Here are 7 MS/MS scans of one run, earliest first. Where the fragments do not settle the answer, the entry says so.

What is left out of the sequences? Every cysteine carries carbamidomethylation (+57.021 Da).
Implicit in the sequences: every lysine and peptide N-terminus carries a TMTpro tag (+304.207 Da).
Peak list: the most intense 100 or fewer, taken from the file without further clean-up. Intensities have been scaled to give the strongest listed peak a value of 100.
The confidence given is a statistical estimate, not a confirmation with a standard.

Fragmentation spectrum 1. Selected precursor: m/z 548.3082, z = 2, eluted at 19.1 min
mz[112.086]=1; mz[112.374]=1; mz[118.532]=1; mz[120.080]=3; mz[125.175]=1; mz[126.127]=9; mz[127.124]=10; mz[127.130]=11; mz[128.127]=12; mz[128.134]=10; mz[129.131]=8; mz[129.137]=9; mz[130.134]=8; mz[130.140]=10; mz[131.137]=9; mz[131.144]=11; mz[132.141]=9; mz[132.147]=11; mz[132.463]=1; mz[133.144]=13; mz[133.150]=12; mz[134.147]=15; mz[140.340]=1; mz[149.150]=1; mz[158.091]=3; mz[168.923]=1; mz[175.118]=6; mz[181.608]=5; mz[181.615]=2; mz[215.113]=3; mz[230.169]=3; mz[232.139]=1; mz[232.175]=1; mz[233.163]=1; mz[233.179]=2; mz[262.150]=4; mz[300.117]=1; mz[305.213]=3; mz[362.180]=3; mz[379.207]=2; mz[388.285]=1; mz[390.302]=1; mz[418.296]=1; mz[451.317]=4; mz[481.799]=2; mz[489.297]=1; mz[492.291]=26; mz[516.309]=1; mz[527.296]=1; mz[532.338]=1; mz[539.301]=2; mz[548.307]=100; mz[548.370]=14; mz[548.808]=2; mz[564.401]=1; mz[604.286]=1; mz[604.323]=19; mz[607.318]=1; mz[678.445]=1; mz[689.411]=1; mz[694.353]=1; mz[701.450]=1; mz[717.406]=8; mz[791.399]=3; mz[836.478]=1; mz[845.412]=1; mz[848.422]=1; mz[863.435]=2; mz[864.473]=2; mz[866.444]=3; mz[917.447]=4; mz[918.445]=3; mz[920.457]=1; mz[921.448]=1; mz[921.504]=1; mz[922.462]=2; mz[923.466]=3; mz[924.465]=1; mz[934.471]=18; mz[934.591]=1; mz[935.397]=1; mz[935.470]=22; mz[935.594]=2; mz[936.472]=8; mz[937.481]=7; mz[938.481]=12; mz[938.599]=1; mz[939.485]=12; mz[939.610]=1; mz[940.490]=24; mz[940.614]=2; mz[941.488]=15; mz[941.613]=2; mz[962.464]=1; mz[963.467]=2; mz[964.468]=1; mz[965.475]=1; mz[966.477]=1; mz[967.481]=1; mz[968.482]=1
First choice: PSDIFGR [firm]
Cleavages seen: 6 of 6; Organism: Homo sapiens; Measured neutral mass: 1094.602 Da
Marked peaks:
  175.118 y1
  232.139 y2
  379.207 y3
  492.291 y4
  607.318 y5
  694.353 y6
  489.297 b2
  604.323 b3
  717.406 b4
  864.473 b5
  158.091 y1-NH3
  215.113 y2-NH3
  362.180 y3-NH3
  689.411 a4
  836.478 a5
  539.301 prec-H2O++
  548.307 prec++
  112.086 R-NH3 immonium
  120.080 F immonium
  305.213 intact tag
  126.127 reporter
  127.124 reporter
  127.130 reporter
  128.127 reporter
  128.134 reporter
  129.131 reporter
  129.137 reporter
  130.134 reporter
  130.140 reporter
  131.137 reporter
  131.144 reporter
  132.141 reporter
  132.147 reporter
  133.144 reporter
  133.150 reporter
  134.147 reporter
  548.808 prec++ iso1

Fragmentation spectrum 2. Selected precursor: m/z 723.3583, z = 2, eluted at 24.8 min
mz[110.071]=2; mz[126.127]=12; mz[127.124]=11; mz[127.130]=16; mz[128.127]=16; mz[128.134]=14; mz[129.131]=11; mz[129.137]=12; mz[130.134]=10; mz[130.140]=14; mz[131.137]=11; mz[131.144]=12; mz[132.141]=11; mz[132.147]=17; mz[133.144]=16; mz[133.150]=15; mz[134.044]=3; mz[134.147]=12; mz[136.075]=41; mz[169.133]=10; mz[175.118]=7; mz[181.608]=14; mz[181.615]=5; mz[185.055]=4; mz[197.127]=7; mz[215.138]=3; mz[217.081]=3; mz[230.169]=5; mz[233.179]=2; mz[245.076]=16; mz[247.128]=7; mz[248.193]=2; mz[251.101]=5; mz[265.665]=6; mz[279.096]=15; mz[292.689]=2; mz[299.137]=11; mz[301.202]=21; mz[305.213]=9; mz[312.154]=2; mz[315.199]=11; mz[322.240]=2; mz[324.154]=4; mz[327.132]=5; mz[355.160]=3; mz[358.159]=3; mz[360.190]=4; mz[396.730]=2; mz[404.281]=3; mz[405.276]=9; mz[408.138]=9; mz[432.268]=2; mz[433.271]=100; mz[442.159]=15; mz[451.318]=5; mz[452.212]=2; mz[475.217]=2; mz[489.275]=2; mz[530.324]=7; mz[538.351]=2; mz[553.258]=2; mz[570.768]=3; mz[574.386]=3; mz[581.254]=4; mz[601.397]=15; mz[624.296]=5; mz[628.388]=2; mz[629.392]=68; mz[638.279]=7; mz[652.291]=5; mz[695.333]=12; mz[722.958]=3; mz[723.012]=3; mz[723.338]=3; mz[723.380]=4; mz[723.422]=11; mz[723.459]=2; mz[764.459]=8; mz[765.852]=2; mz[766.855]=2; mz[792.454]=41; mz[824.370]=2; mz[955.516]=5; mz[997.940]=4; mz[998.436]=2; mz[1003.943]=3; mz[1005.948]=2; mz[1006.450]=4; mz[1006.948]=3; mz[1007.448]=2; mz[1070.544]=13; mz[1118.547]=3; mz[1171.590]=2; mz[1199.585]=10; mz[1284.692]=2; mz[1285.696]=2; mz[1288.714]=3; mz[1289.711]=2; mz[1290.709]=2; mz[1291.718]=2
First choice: QPVYYDELD [firm]
Cleavages seen: 7 of 8; Organism: Homo sapiens; Measured neutral mass: 1444.702 Da
Marked peaks:
  247.128 y2
  433.271 b1
  530.324 b2
  629.392 b3
  792.454 b4
  955.516 b5
  1070.544 b6
  1199.585 b7
  358.159 y3-H2O
  405.276 a1
  601.397 a3
  764.459 a4
  1171.590 a7
  169.133 internal-PV-CO
  197.127 internal-PV
  217.081 internal-DE-CO
  245.076 internal-DE
  251.101 internal-YD-CO
  279.096 internal-YD
  299.137 internal-YY-CO
  327.132 internal-YY
  360.190 internal-PVY
  408.138 internal-YDE
  442.159 internal-YYD
  638.279 internal-PVYYD
  136.075 Y immonium
  305.213 intact tag
  126.127 reporter
  127.124 reporter
  127.130 reporter
  128.127 reporter
  128.134 reporter
  129.131 reporter
  129.137 reporter
  130.134 reporter
  130.140 reporter
  131.137 reporter
  131.144 reporter
  132.141 reporter
  132.147 reporter
  133.144 reporter
  133.150 reporter
  134.147 reporter

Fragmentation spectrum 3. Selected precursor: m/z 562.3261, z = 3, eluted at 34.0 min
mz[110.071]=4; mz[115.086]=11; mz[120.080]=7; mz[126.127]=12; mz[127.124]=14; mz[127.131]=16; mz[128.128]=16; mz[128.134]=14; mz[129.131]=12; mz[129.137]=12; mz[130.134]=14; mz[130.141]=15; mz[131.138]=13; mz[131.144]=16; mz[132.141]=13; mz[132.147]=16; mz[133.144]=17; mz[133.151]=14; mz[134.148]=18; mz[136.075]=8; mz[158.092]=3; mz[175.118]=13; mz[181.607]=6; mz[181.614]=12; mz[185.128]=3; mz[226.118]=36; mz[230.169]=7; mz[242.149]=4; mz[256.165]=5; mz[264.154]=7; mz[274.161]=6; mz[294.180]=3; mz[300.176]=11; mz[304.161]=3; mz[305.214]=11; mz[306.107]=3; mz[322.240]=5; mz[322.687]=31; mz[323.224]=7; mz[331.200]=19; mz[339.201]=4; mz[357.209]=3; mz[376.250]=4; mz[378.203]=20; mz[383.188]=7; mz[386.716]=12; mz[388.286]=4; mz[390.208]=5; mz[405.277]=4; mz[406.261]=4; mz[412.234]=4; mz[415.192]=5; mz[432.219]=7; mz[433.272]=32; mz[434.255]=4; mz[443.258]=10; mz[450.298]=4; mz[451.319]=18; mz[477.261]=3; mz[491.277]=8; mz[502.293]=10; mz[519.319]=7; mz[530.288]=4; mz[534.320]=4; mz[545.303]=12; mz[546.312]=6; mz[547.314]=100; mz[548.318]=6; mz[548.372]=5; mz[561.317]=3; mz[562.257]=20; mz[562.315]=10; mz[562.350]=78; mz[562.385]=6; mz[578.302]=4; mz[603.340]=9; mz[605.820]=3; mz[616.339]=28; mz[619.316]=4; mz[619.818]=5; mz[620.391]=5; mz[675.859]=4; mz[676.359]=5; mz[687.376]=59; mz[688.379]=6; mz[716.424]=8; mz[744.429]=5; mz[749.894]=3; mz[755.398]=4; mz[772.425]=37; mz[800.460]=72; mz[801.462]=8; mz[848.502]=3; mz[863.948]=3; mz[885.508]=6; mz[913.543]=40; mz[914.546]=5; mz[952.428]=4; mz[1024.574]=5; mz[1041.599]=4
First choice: QNPQILAALQER [firm]
Cleavages seen: 11 of 11; Organism: Homo sapiens; Measured neutral mass: 1683.956 Da
Marked peaks:
  175.118 y1
  304.161 y2
  432.219 y3
  545.303 y4
  616.339 y5
  687.376 y6
  800.460 y7
  913.543 y8
  1041.599 y9
  433.272 b1
  547.314 b2
  772.425 b4
  885.508 b5
  158.092 y1-NH3
  415.192 y3-NH3
  1024.574 y9-NH3
  530.288 b2-NH3
  755.398 b4-NH3
  405.277 a1
  519.319 a2
  744.429 a4
  185.128 internal-LA
  226.118 internal-PQ
  242.149 internal-QI
  256.165 internal-LAA
  339.201 internal-PQI
  305.214 intact tag
  126.127 reporter
  127.124 reporter
  127.131 reporter
  128.128 reporter
  128.134 reporter
  129.131 reporter
  129.137 reporter
  130.134 reporter
  130.141 reporter
  131.138 reporter
  131.144 reporter
  132.141 reporter
  132.147 reporter
  133.144 reporter
  133.151 reporter
  134.148 reporter
  546.312 y4 iso1
  548.318 b2 iso1
  688.379 y6 iso1
  801.462 y7 iso1
  914.546 y8 iso1

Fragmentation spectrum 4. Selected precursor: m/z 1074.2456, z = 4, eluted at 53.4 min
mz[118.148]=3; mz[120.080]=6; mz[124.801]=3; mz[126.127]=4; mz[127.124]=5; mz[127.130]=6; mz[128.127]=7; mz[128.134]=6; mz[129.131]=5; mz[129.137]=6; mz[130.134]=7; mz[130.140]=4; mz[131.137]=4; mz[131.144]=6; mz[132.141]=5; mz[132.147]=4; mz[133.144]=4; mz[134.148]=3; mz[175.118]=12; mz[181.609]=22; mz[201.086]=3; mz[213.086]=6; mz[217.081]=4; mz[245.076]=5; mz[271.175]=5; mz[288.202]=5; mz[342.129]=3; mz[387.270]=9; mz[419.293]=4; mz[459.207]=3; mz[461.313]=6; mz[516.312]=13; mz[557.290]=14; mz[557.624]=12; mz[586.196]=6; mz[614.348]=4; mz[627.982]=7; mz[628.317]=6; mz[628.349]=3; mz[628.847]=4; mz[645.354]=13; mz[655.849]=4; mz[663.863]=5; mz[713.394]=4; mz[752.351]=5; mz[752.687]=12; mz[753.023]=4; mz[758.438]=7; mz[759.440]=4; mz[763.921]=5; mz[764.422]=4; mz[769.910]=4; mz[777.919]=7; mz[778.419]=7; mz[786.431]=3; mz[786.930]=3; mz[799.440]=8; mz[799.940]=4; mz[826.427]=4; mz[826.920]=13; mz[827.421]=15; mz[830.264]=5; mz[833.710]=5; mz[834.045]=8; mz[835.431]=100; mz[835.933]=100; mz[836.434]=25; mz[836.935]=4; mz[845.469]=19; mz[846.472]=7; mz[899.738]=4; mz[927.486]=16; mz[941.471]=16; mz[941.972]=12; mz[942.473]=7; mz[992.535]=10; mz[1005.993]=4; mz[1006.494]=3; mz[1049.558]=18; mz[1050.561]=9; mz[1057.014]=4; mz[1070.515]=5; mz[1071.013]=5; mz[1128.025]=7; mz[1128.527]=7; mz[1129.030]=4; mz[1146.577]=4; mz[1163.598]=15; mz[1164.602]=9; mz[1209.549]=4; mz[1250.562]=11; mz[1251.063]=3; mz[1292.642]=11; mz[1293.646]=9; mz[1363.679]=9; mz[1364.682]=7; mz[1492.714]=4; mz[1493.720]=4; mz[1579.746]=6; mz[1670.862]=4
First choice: RPWRPEEAVEDPDEEDEDNTSEAENGFSLEEVLR as its M+1 isotope [firm]
Cleavages seen: 25 of 33; Organism: Homo sapiens; Measured neutral mass: 4292.953 Da (M+1 peak)
Marked peaks:
  175.118 y1
  288.202 y2
  387.270 y3
  516.312 y4
  645.354 y5
  758.438 y6
  845.469 y7
  992.535 y8
  1049.558 y9
  1163.598 y10
  1292.642 y11
  1363.679 y12
  1492.714 y13
  1579.746 y14
  461.313 b1
  628.349 b7++
  663.863 b8++
  713.394 b9++
  777.919 b10++
  835.431 b11++
  557.290 b11+++
  941.471 b13++
  627.982 b13+++
  1005.993 b14++
  1070.515 b15++
  1128.025 b16++
  752.351 b16+++
  833.710 b18+++
  271.175 y2-NH3
  1146.577 y10-NH3
  826.427 b11-H2O++
  826.920 b11-NH3++
  201.086 internal-EA
  213.086 internal-DP
  217.081 internal-SE
  245.076 internal-ED
  342.129 internal-EDP
  459.207 internal-SLEE
  586.196 internal-PDEED
  120.080 F immonium
  126.127 reporter
  127.124 reporter
  127.130 reporter
  128.127 reporter
  128.134 reporter
  129.131 reporter
  129.137 reporter
  130.134 reporter
  130.140 reporter
  131.137 reporter
  131.144 reporter
  132.141 reporter
  132.147 reporter
  133.144 reporter
  134.148 reporter
  557.624 b11+++ iso1
  628.317 b13+++ iso1
  628.847 b7++ iso1
  752.687 b16+++ iso1
  753.023 b16+++ iso2
  759.440 y6 iso1
  778.419 b10++ iso1
  827.421 b11-NH3++ iso1
  834.045 b18+++ iso1
  835.933 b11++ iso1
  836.434 b11++ iso2
  836.935 b11++ iso3
  846.472 y7 iso1
  941.972 b13++ iso1
  942.473 b13++ iso2
  1006.494 b14++ iso1
  1050.561 y9 iso1
  1071.013 b15++ iso1
  1128.527 b16++ iso1
  1129.030 b16++ iso2
  1164.602 y10 iso1
  1293.646 y11 iso1
  1364.682 y12 iso1
  1493.720 y13 iso1

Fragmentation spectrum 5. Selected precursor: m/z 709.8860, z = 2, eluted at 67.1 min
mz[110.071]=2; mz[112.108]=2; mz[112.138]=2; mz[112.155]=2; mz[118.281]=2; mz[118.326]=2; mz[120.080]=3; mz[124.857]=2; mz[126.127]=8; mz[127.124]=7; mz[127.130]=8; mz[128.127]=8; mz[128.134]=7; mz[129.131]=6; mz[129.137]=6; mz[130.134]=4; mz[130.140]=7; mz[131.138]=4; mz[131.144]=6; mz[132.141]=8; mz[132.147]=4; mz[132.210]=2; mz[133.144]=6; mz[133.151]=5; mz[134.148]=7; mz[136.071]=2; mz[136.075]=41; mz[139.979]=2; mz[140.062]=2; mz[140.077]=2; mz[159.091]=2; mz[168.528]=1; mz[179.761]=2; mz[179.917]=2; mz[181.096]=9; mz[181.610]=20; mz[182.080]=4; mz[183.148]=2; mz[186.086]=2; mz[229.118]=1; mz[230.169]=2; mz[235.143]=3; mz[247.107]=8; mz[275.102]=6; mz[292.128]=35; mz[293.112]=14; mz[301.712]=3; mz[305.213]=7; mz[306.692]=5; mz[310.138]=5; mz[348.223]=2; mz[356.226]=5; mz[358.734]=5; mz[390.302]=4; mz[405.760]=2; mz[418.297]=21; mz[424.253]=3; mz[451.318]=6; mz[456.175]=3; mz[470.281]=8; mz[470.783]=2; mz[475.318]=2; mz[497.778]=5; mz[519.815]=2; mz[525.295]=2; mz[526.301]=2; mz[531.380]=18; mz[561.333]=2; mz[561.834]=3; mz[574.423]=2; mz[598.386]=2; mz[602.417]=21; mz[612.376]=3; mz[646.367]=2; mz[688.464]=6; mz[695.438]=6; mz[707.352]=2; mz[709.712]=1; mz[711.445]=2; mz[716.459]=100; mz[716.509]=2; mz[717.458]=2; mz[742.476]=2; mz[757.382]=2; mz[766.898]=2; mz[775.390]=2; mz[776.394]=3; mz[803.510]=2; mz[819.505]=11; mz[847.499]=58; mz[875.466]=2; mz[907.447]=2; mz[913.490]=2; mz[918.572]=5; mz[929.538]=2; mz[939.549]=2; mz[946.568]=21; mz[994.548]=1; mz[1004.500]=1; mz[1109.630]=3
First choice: LLANMVYQY [firm]
Cleavages seen: 8 of 8; Organism: Homo sapiens; Measured neutral mass: 1417.757 Da
Marked peaks:
  182.080 y1
  310.138 y2
  418.297 b1
  531.380 b2
  602.417 b3
  716.459 b4
  847.499 b5
  946.568 b6
  1109.630 b7
  292.128 y2-H2O
  293.112 y2-NH3
  456.175 y3-NH3
  929.538 b6-NH3
  390.302 a1
  574.423 a3
  688.464 a4
  819.505 a5
  918.572 a6
  186.086 internal-AN
  136.075 Y immonium
  305.213 intact tag
  126.127 reporter
  127.124 reporter
  127.130 reporter
  128.127 reporter
  128.134 reporter
  129.131 reporter
  129.137 reporter
  130.134 reporter
  130.140 reporter
  131.138 reporter
  131.144 reporter
  132.141 reporter
  132.147 reporter
  133.144 reporter
  133.151 reporter
  134.148 reporter
  717.458 b4 iso1

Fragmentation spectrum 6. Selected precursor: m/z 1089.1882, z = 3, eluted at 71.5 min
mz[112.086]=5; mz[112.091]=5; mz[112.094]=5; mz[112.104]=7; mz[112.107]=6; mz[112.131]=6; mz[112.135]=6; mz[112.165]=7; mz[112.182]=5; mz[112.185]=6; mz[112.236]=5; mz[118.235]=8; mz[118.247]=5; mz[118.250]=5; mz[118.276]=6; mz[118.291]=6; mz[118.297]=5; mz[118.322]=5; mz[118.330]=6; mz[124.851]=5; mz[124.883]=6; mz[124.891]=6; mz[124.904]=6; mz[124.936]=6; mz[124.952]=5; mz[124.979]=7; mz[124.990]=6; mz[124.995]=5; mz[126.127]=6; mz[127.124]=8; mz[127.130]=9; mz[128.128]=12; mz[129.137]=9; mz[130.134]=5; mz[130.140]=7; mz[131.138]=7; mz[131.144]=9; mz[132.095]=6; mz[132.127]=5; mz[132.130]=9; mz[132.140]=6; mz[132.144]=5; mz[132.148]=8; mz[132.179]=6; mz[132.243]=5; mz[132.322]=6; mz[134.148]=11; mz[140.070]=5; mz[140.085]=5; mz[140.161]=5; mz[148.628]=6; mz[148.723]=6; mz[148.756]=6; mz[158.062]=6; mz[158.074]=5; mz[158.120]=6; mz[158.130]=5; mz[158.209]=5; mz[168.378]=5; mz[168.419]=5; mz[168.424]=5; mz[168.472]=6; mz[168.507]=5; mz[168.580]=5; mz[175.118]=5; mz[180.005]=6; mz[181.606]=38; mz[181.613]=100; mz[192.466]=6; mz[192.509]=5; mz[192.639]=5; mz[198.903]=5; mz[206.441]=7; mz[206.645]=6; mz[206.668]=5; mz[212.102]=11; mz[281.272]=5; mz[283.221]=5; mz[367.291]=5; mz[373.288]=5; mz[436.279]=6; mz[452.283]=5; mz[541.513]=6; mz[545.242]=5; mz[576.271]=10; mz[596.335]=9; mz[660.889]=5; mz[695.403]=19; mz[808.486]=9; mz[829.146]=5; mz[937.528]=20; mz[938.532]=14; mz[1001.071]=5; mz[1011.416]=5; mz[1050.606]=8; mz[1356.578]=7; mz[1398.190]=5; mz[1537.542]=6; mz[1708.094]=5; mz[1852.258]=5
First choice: FSGVLEIPNFQQEDAGSYECIAENSR as its M+1 isotope [good]
Cleavages seen: 9 of 25; Organism: Homo sapiens; Measured neutral mass: 3264.543 Da (M+1 peak)
Marked peaks:
  175.118 y1
  576.271 y5
  1356.578 y12
  452.283 b1
  596.335 b3
  695.403 b4
  808.486 b5
  937.528 b6
  1050.606 b7
  112.086 R-NH3 immonium
  126.127 reporter
  127.124 reporter
  127.130 reporter
  128.128 reporter
  129.137 reporter
  130.134 reporter
  130.140 reporter
  131.138 reporter
  131.144 reporter
  132.140 reporter
  132.144 reporter
  132.148 reporter
  134.148 reporter
  938.532 b6 iso1

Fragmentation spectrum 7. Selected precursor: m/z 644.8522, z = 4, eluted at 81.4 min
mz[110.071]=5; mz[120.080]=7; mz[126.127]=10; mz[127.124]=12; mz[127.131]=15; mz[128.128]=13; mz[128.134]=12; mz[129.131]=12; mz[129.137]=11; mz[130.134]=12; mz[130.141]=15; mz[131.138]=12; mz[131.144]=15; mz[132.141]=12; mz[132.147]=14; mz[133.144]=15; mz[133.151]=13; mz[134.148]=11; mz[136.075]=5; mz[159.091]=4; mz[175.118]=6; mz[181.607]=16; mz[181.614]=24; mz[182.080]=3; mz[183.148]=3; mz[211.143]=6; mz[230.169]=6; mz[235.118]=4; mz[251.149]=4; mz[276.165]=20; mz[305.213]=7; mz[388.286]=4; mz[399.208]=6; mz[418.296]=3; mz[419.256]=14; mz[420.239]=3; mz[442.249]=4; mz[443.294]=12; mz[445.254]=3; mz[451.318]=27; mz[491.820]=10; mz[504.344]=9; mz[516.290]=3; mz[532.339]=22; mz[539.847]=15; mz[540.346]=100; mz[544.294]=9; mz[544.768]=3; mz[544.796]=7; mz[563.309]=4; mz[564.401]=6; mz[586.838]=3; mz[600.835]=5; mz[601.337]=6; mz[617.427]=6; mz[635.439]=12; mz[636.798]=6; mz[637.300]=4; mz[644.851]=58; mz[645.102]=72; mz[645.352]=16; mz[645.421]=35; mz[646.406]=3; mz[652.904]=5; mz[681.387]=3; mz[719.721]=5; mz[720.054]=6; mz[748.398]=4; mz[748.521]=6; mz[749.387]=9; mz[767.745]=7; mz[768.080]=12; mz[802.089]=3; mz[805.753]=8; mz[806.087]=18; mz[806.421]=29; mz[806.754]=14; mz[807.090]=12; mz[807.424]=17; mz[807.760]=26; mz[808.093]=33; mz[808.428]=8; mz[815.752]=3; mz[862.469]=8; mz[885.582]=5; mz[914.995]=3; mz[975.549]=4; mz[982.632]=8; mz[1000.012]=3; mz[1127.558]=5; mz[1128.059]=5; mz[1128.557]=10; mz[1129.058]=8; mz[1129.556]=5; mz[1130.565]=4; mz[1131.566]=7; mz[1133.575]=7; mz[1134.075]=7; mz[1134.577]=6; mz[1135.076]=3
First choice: DILKPEIMEEIVMETR, carrying a sodium ion in place of a proton (+21.982 Da) at an undetermined site [tentative]
Measured neutral mass: 2575.380 Da
Marked peaks:
  175.118 y1
  276.165 y2
  748.398 y6
  636.798 y10++
  719.721 y15+++
  420.239 b1
  652.904 b6++
  914.995 b10++
  644.851 prec++++
  305.213 intact tag
  126.127 reporter
  127.124 reporter
  127.131 reporter
  128.128 reporter
  128.134 reporter
  129.131 reporter
  129.137 reporter
  130.134 reporter
  130.141 reporter
  131.138 reporter
  131.144 reporter
  132.141 reporter
  132.147 reporter
  133.144 reporter
  133.151 reporter
  134.148 reporter
  637.300 y10++ iso1
  645.102 prec++++ iso1
  645.352 prec++++ iso2
  720.054 y15+++ iso1

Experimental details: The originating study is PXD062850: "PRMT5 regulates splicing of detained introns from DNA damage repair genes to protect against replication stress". Organism(s): Homo sapiens. Sample details: material: Merkel cell carcinoma cells. Digested with trypsin. The mass spectrometer used was Orbitrap Eclipse, with HCD as the fragmentation method.